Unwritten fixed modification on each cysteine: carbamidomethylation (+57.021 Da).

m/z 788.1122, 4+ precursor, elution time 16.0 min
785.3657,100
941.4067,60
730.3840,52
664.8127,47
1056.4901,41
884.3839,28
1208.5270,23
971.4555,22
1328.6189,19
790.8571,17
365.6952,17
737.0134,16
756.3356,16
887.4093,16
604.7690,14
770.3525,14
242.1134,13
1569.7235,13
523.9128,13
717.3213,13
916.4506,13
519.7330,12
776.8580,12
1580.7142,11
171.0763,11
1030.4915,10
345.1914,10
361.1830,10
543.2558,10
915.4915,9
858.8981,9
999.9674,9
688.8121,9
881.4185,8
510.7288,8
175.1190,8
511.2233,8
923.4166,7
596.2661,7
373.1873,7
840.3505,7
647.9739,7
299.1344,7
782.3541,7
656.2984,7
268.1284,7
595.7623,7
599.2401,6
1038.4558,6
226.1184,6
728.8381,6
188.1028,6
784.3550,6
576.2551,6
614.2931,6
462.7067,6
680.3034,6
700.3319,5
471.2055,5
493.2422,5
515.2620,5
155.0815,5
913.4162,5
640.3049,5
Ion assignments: 175.1190 is y1, 361.1830 is y3, 730.3840 is y7, 365.6952 is y7 2+, 916.4506 is y9, 1030.4915 is y10, 1328.6189 is y13, 664.8127 is y13 2+, 700.3319 is y14 2+, 728.8381 is y15 2+, 1569.7235 is y16, 785.3657 is y16 2+, 523.9128 is y16 3+, 858.8981 is y17 2+, 887.4093 is y18 2+, 971.4555 is y20 2+, 647.9739 is y20 3+, 999.9674 is y21 2+, 1056.4901 is y22 2+, 737.0134 is y23 3+, 884.3839 is b9, 941.4067 is b10, 471.2055 is b10 2+, 1038.4558 is b11, 519.7330 is b11 2+, 576.2551 is b12 2+, 1208.5270 is b13, 604.7690 is b13 2+, 688.8121 is b15 2+, 717.3213 is b16 2+, 1580.7142 is b17, 790.8571 is b17 2+, 656.2984 is y13-NH3 2+, 776.8580 is y16-NH3 2+, 510.7288 is b11-H2O 2+, 511.2233 is b11-NH3 2+, 595.7623 is b13-H2O 2+, 680.3034 is b15-NH3 2+, 913.4162 is a10, 155.0815 is internal-GP, 171.0763 is internal-GP[+15.9949], 226.1184 is internal-GPA, 242.1134 is internal-P[+15.9949]GA, 268.1284 is internal-GPP[+15.9949], 299.1344 is internal-P[+15.9949]GQ, 373.1873 is internal-PAGF, 493.2422 is internal-PP[+15.9949]GPAG, 543.2558 is internal-P[+15.9949]GPAGF, 599.2401 is internal-P[+15.9949]GQNGE, 596.2661 is b13-H2O 2+ isotope
Ranked matches:
#1 GGP[+15.9949]GERGEQGPP[+15.9949]GPAGFP[+15.9949]GAP[+15.9949]GQNGEP[+15.9949]GAKGER | moderate, 65%
Observed mass: 3148.420 Da

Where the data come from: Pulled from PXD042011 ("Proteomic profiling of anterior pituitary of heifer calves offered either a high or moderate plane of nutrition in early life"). The specimen is from Bos taurus. Experimental condition: material: anterior pituitary; time: 21 weeks of age. The peptides result from digestion with trypsin. Measured on Q Exactive HF (HCD).